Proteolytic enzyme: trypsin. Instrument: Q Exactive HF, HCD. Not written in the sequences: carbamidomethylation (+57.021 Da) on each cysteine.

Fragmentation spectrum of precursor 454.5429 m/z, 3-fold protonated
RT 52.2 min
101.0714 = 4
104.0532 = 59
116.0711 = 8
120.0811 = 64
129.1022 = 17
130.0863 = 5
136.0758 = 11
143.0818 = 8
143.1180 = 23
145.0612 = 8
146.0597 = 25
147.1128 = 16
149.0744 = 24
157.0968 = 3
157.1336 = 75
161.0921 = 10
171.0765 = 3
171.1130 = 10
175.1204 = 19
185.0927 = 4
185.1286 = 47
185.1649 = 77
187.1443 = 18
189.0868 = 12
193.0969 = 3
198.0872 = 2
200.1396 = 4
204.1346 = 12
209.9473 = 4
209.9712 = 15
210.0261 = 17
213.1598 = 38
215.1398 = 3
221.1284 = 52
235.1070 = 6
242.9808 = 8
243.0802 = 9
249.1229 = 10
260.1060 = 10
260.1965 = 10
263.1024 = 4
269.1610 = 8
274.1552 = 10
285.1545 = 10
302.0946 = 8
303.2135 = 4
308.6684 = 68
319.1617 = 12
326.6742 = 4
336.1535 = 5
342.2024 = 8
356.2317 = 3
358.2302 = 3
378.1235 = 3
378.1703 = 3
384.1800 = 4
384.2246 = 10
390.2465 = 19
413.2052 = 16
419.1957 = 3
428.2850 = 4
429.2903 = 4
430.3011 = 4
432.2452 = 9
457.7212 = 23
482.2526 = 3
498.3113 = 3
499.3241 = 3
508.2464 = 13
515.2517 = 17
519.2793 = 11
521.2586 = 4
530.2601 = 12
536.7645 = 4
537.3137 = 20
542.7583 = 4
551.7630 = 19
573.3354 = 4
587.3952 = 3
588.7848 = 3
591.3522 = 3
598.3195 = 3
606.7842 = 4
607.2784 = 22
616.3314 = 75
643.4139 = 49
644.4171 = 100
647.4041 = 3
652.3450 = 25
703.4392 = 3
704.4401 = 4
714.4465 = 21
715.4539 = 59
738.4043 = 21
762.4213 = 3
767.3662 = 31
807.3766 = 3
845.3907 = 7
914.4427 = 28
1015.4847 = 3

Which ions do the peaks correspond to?
* 175.1204 = y1
* 303.2135 = y2
* 390.2465 = y3
* 537.3137 = y4
* 269.1610 = y4^2
* 652.3450 = y5
* 326.6742 = y5^2
* 767.3662 = y6
* 914.4427 = y7
* 457.7212 = y7^2
* 1015.4847 = y8
* 508.2464 = y8^2
* 551.7630 = y9^2
* 260.1060 = b2
* 542.7583 = y9-18^2
* 606.7842 = y10-18^2
* 607.2784 = y10-17^2
* 243.0802 = b2-17
* 336.1535 = int. STF
* 101.0714 = imm. Q
* 104.0532 = imm. M
* 120.0811 = imm. F

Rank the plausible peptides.
1. MQSTFDDFSKR (confidence 0.99)

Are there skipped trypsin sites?
1 in total, after K10.

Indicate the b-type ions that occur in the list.
b2.